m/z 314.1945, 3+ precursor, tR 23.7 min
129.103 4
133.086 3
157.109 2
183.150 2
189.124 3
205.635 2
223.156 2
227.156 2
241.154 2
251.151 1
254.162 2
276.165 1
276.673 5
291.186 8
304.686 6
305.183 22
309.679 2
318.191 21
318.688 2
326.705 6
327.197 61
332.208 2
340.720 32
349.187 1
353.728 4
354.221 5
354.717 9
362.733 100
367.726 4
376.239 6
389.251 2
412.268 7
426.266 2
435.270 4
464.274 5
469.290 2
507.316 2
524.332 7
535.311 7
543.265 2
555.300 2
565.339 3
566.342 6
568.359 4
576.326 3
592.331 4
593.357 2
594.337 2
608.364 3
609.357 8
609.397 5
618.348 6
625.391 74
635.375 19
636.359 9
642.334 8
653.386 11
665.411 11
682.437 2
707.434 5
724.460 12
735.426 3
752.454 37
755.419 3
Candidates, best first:
  RPRAATVVA - 99%
Chemical formula: C40H73N15O11
Theoretical neutral mass: 939.5614 Da
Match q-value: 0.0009
Precursor neutral mass: 939.562 Da
Order not shown by the fragments: R1-P2
Ion assignments: y2 at 189.124, b2 at 254.162, b3++ at 205.635, b4++ at 241.154, b5++ at 276.673, b6 at 653.386, b6++ at 327.197, b7 at 752.454, b8++ at 426.266, b4-NH3 at 464.274, b5-NH3 at 535.311, b6-H2O at 635.375, b6-NH3 at 636.359, b6-H2O++ at 318.191, b7-NH3 at 735.426, b7-H2O++ at 367.726, a6 at 625.391, a7 at 724.460

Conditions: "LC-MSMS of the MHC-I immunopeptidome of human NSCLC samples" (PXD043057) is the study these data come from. Sample species: Homo sapiens. The samples were not digested with a protease. Spectrometer: orbitrap.